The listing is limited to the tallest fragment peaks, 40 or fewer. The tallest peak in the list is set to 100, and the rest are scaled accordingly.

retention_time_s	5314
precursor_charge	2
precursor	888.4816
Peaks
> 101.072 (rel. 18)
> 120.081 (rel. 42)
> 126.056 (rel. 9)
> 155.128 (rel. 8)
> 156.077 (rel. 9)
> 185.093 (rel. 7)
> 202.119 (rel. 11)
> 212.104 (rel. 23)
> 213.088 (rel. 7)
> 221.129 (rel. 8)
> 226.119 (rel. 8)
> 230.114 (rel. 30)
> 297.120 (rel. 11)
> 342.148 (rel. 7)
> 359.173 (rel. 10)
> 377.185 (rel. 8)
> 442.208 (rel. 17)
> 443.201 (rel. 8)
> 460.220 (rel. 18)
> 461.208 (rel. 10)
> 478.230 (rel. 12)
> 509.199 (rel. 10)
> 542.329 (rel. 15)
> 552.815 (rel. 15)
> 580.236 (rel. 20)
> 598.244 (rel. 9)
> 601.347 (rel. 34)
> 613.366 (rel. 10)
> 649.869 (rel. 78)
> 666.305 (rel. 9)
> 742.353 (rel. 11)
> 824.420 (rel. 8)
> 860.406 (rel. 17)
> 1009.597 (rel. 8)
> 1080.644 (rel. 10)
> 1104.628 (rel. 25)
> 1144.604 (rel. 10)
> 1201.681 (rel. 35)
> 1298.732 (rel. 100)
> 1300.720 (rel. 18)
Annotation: {"155.128": "y(1) +K(+8)", "1104.628": "y(9)", "552.815": "y(9)++", "1201.681": "y(10) +P", "601.347": "y(10)++", "1298.732": "y(11) +P", "649.869": "y(11)++", "230.114": "b(2) +QT", "377.185": "b(3) +F", "478.230": "b(4) +T", "212.104": "b(2)-H2O", "213.088": "b(2)-NH3", "359.173": "b(3)-H2O", "460.220": "b(4)-H2O", "461.208": "b(4)-NH3", "101.072": "a(1)", "202.119": "a(2)", "226.119": "int(PQ)", "120.081": "imm(F)"}
Interpretation: QTFTPPPQLQQQQVK(+8) 90%
Molecular formula: C73[13C]6H126N20[15N]2O24 | Intensity explained: 68% | Bonds covered: 6 of 14 | Protein: Small proline-rich protein 3 (SPRR3, Q9UBC9) | Observed mass: 1774.949 Da

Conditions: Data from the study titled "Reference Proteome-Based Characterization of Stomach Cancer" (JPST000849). The analysed material came from Homo sapiens. Experimental condition: strain: MKN-74; material: cells; health: stomach cancer; fraction: fraction 7. The sample was digested using trypsin. How were the spectra acquired? On Q Exactive, using HCD.